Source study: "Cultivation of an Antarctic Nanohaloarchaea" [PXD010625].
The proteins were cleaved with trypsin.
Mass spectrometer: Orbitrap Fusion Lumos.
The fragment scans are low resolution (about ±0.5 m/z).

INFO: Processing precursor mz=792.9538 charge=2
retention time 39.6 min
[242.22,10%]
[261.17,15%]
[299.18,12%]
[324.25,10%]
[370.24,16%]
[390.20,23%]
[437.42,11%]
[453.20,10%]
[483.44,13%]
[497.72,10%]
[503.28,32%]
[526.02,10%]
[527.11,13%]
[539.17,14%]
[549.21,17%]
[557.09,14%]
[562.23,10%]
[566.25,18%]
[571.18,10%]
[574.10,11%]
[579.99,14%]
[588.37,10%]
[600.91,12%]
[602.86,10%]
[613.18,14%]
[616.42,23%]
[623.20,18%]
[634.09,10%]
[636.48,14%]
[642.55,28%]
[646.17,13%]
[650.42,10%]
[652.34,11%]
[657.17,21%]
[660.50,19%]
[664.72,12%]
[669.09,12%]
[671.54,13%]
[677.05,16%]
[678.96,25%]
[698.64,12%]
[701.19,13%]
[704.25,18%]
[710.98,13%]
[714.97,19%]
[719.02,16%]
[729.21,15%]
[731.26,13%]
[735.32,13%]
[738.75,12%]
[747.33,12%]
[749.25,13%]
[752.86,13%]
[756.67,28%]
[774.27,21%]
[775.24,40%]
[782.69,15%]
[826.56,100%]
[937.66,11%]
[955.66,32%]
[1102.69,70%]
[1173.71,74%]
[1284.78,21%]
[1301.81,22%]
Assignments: 390.20 = y3, 483.44 = b5, 503.28 = y4, 616.42 = y5, 826.56 = y7, 955.66 = y8, 1102.69 = y9, 1173.71 = y10, 1284.78 = y11-NH3, 1301.81 = y11
Candidate: LGIQAFEPILIE[+57.0215]GK 65% / LGIQAFEPILIEGK[+57.0215] 5% / none of these 30%
Too few site-determining ions to place the modification firmly.
Neutral mass: 1583.893 Da